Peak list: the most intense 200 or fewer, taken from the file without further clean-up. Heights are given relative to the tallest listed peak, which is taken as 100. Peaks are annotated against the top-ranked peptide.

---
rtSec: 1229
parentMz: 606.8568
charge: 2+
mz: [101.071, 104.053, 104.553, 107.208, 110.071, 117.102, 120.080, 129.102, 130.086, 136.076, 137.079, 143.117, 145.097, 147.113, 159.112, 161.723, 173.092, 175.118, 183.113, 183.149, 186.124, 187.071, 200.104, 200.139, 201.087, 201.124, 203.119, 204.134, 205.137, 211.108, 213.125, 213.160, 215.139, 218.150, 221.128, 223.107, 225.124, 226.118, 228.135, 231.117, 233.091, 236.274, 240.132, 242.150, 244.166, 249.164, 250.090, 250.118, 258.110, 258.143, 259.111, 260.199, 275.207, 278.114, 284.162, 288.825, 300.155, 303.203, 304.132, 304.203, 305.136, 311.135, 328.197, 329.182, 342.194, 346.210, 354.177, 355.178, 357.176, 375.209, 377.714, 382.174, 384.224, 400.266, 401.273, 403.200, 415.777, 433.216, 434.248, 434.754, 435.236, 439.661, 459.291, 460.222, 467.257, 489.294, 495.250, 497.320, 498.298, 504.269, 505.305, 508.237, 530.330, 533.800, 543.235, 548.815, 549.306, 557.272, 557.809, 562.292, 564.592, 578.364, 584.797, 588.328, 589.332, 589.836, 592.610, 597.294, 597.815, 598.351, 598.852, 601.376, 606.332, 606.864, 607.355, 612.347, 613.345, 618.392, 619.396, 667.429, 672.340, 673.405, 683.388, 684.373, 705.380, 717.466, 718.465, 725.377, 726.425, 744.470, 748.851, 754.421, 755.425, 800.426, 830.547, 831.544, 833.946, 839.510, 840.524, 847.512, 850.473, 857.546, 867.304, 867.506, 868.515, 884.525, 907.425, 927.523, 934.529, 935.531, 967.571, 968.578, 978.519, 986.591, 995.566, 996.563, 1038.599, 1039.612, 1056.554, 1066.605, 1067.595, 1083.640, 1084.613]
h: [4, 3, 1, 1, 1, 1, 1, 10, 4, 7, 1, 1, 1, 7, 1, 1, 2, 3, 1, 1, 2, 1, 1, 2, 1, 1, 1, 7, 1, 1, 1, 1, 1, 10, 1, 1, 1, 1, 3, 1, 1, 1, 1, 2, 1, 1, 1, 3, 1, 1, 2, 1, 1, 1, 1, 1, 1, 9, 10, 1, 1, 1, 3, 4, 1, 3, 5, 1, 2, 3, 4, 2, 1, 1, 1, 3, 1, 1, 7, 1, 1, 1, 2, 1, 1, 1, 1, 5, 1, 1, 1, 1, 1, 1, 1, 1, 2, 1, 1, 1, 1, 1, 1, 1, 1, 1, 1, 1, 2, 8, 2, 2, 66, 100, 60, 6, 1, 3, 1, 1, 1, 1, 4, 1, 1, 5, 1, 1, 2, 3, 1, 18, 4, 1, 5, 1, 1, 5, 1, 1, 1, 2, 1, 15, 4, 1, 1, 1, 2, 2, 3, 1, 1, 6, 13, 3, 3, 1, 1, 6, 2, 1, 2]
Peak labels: [(754.421, "b8"), (867.506, "b9"), (995.566, "b10"), (129.102, "y1-18"), (218.150, "y2"), (598.351, "precursor-17^2+"), (147.113, "y1"), (1066.605, "b11"), (612.347, "b6"), (839.510, "a9"), (497.320, "b5"), (101.071, "Imm-Q"), (683.388, "b7"), (868.515, "b9 isotope"), (755.425, "b8 isotope"), (329.182, "y3-17"), (377.714, "b8^2+"), (130.086, "y1-17"), (1038.599, "y11-18"), (967.571, "a10"), (228.135, "GLG internal"), (346.210, "y3"), (996.563, "b10 isotope"), (328.197, "y3-18"), (601.376, "y6"), (598.852, "precursor-17^2+ isotope"), (726.425, "a8"), (357.176, "LGDA internal"), (242.150, "LQ internal"), (200.139, "y2-18"), (459.291, "y4"), (968.578, "a10 isotope"), (533.800, "b11^2+"), (342.194, "b7^2+"), (384.224, "AALQ internal"), (201.124, "y2-17"), (200.104, "QA internal"), (613.345, "b6 isotope"), (187.071, "DA internal"), (850.473, "b9-17"), (435.236, "y9-17^2+"), (530.330, "y5"), (258.110, "DAA internal")]
Leading candidate: RLGLGDAALQAK (99%)
Mods: none | Elemental formula: C52H93N17O16 | Explained intensity: 30% | Cleavages seen: 7 of 11 | Source protein: Peptidase S8 and S53 subtilisin kexin sedolisin (Celly_1303, F0RH90) | Position in protein: 149-160 | Species: Cellulophaga lytica | Neutral mass: 1211.699 Da

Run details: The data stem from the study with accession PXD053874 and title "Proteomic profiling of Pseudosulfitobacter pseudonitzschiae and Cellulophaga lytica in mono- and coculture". Species listed for the study: Cellulophaga lytica and Pseudosulfitobacter pseudonitzschiae. Recorded for this sample: material: cells from agar colonies; medium: RMAR agar (1.2% agar). The digestion used trypsin. Peptides were fragmented with HCD and the spectra were recorded on Orbitrap Exploris 480.